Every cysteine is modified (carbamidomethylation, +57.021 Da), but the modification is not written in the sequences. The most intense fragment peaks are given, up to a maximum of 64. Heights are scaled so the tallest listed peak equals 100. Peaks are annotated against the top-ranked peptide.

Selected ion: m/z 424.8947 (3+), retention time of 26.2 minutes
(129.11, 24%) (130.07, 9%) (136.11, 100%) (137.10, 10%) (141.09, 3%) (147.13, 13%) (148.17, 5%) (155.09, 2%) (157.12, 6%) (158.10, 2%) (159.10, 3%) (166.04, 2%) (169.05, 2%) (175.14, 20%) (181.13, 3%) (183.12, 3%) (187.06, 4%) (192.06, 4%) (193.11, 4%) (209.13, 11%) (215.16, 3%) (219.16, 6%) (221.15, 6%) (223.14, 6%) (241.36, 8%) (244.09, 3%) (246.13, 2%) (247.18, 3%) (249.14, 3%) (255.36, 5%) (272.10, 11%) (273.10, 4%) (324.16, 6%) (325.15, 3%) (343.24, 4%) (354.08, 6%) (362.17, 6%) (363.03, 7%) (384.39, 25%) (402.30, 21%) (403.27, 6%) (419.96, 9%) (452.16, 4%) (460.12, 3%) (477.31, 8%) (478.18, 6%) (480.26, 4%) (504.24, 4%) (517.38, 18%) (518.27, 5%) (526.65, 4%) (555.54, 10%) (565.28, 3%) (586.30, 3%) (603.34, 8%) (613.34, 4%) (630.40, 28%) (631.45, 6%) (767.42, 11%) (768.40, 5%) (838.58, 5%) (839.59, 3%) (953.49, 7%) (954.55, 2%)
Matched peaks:
  175.14 y1+ +R
  402.30 y3+ +KV
  517.38 y4+ +D
  630.40 y5+ +I
  767.42 y6+ +H
  384.39 y6++
  838.58 y7+ +A
  419.96 y7++
  953.49 y8+ +D
  477.31 y8++
  555.54 y10++ +GV
  221.15 b2+ +YG
  157.12 y1-H2O+
  193.11 a2+
  136.11 Y immonium
  403.27 y3+ isotope
  518.27 y4+ isotope
  631.45 y5+ isotope
  768.40 y6+ isotope
  839.59 y7+ isotope
  954.55 y8+ isotope
Best match: YGVDAHIDKVR - 99%
Elemental formula: C56H89N17O17 | Theoretical neutral mass: 1271.6622 Da | Error: +0.0 ppm | Matched intensity: 58% | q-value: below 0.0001 | Protein match: Pyridine nucleotide-disulfide oxidoreductase dimerization region (gorA, I7G0D4) | Protein positions: 66-76 | Measured neutral mass: 1271.662 Da | Order taken from the database: K9-V10

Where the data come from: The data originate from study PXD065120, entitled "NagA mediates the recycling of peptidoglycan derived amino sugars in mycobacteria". The sample is from Mycolicibacterium smegmatis. The peptides come from proteins digested with trypsin. Analysis was carried out on Orbitrap Fusion. Expect fragment mass errors of up to 0.5 m/z.